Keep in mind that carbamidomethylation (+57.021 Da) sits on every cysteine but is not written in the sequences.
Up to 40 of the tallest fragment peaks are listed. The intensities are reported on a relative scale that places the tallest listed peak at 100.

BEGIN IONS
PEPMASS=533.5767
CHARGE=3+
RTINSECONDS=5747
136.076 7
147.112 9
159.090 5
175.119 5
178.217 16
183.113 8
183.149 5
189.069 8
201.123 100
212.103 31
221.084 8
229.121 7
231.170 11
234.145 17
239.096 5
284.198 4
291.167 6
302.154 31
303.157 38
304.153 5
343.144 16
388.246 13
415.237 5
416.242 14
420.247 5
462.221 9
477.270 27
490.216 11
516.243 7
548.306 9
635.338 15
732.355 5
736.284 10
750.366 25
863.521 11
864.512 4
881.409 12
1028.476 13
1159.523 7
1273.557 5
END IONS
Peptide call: DIPNMFMDSAGSVSK
Conf.: high
Chemical formula: C67H107N17O24S2; Calculated mass: 1597.7116 Da; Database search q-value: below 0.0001; Protein: Erlin-2 (ERLIN2, O94905); Order not shown by the fragments: D1-I2, S12-V13
Peak assignments:
m/z 201.123: a2
m/z 212.103: int. PN
m/z 477.270: y5
m/z 750.366: y8
m/z 234.145: y2
m/z 343.144: int. PNM
m/z 635.338: y7
m/z 1028.476: y10
m/z 881.409: y9
m/z 490.216: int. PNMF
m/z 736.284: int. PNMFMD
m/z 548.306: y6
m/z 147.112: y1
m/z 229.121: b2
m/z 1159.523: y11
m/z 420.247: y4
m/z 732.355: y8-H2O
m/z 1273.557: y12

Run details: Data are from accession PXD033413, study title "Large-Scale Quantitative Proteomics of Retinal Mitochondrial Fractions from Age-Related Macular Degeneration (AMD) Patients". The sample comes from Homo sapiens. For digestion, trypsin was used. Which instrument? Orbitrap Fusion Lumos.